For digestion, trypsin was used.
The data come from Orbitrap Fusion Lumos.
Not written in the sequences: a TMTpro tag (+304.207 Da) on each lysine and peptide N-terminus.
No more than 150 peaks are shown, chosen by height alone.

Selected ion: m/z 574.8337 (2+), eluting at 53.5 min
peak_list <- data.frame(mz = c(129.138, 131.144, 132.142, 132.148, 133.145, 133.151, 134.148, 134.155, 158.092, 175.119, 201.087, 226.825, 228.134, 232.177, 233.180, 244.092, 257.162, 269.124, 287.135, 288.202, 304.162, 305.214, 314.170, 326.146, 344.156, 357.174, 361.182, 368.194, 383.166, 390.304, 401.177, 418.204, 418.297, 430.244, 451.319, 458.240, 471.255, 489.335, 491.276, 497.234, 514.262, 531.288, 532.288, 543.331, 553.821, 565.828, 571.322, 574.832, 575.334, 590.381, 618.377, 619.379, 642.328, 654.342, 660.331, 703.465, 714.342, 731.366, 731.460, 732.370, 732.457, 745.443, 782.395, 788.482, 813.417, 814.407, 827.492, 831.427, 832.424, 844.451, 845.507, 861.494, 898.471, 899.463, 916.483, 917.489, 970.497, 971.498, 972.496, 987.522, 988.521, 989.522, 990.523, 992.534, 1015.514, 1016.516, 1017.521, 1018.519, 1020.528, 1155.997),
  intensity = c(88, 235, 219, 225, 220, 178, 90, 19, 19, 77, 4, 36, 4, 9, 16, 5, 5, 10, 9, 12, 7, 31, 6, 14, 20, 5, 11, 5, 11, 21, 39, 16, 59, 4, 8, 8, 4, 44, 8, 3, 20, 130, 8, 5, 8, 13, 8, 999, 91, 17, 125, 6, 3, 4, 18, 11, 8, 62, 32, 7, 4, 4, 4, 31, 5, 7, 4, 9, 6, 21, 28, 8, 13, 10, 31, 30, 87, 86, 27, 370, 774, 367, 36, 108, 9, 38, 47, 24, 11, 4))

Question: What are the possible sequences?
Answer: LAELGGER
Confidence: very high, 99%
Lower-ranked matches: nothing close

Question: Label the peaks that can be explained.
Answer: 129.138 [reporter]; 131.144 [reporter]; 132.142 [reporter]; 132.148 [reporter]; 133.145 [reporter]; 133.151 [reporter]; 134.148 [reporter]; 134.155 [reporter]; 158.092 [y1-NH3]; 175.119 [y1]; 228.134 [internal-LGG]; 244.092 [internal-GGE]; 287.135 [y2-NH3]; 304.162 [y2]; 305.214 [tag ion]; 314.170 [internal-AEL]; 344.156 [y3-NH3]; 357.174 [internal-ELGG]; 361.182 [y3]; 390.304 [a1]; 401.177 [y4-NH3]; 418.204 [y4]; 418.297 [b1]; 489.335 [b2]; 514.262 [y5-NH3]; 531.288 [y5]; 532.288 [y5 iso1]; 565.828 [p-H2O^2]; 574.832 [p^2]; 575.334 [p^2 iso1]; 590.381 [a3]; 618.377 [b3]; 619.379 [b3 iso1]; 660.331 [y6]; 703.465 [a4]; 714.342 [y7-NH3]; 731.366 [y7]; 731.460 [b4]; 732.370 [y7 iso1]; 732.457 [b4 iso1]; 788.482 [b5]; 827.492 [b6-H2O]; 845.507 [b6]